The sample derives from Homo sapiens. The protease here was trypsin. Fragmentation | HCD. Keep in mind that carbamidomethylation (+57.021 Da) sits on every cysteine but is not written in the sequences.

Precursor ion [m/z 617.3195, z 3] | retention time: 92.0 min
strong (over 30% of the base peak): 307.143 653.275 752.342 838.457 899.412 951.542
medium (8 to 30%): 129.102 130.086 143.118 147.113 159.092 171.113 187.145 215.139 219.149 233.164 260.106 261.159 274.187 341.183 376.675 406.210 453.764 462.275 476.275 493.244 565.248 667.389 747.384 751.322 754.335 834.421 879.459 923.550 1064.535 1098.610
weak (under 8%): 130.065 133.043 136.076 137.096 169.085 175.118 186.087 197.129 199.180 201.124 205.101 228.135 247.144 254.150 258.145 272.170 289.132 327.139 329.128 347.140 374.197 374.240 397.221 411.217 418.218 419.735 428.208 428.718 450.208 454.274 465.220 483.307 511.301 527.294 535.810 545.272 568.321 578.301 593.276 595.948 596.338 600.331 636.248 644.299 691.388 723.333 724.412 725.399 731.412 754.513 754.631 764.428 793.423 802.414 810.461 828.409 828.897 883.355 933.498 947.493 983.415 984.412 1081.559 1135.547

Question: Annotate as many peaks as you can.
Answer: 147.11 = y1 +K | 307.14 = y2 +C | 406.21 = y3 +V | 493.24 = y4 +S | 653.28 = y5 +C | 327.14 = y5 2+ | 752.34 = y6 +V | 376.68 = y6 2+ | 899.41 = y7 +F | 450.21 = y7 2+ | 261.16 = b2 +FL | 374.24 = b3 +L | 511.30 = b4 +H | 568.32 = b5 +G | 667.39 = b6 +V | 724.41 = b7 +G | 838.46 = b8 +N | 419.74 = b8 2+ | 951.54 = b9 +I | 476.28 = b9 2+ | 1098.61 = b10 +F | 129.10 = y1-H2O | 130.09 = y1-NH3 | 289.13 = y2-H2O | 636.25 = y5-NH3 | 411.22 = b8-NH3 2+ | 233.16 = a2 | 483.31 = a4 | 810.46 = a8 | 923.55 = a9 | 219.15 = internal FV-CO | 228.14 = internal NI | 247.14 = internal FV | 260.11 = internal VC | 329.13 = internal VCS-H2O | 347.14 = internal VCS | 133.04 = imm(C(cam))

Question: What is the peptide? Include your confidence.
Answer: FLLHGVGNIFVCSVCK (very strong)

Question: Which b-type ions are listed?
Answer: b2, b3, b4, b5, b6, b7, b8, b9 and b10.